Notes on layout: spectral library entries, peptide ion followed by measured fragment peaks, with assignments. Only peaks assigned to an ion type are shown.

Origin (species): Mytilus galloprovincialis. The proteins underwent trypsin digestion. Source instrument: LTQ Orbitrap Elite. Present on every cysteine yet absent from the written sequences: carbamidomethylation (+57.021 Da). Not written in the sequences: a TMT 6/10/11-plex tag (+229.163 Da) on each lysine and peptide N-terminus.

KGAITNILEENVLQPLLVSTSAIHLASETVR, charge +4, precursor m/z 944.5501
101.070	7	imm Q
110.071	8	imm H
175.118	9	y1
183.148	19	internal PL-CO
211.143	26	internal PL
230.169	13	tag ion
242.149	6	internal LQ
324.226	19	internal PLL
373.133	7	internal EEN
591.307	9	y5
662.343	23	y6
775.426	25	y7
828.567	10	b4
912.485	45	y8
929.610	7	b5
1025.567	23	y9
1043.656	62	b6
1096.604	20	y10
1128.737	18	a7
1156.737	62	b7
1183.636	24	y11
1269.820	52	b8
1284.681	30	y12
1371.714	100	y13
1470.781	75	y14
1583.865	44	y15
1641.936	90	b11
1696.949	10	y16
1741.017	35	b12
1776.983	10	y17-NH3
1794.002	85	y17
1854.102	6	b13
1922.063	8	y18
Confidence: 0.99